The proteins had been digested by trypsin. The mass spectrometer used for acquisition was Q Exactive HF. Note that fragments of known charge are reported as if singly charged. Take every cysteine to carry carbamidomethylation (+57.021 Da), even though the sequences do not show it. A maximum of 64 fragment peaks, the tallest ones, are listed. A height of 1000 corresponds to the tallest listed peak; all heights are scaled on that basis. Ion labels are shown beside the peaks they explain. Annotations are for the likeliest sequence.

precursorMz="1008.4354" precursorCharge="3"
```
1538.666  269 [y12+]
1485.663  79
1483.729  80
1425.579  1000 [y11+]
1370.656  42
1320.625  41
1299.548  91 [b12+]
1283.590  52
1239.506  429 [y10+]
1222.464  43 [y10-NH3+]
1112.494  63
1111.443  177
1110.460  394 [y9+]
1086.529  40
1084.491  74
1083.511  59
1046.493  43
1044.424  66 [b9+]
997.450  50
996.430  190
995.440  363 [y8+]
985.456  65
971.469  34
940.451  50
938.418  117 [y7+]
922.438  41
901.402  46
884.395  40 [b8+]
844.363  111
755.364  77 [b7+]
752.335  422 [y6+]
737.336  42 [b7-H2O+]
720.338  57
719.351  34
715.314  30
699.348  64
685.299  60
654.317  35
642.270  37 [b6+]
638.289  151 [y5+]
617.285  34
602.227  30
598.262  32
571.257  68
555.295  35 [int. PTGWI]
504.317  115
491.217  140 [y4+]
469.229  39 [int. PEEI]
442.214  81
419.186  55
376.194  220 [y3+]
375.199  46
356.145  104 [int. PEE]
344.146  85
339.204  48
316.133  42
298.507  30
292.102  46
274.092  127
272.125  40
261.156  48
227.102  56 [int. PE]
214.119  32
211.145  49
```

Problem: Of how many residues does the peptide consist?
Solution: 25 residues long.

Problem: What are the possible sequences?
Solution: AQSPEEIECPTGWIWEDGWNFDSNR (prob. 99%)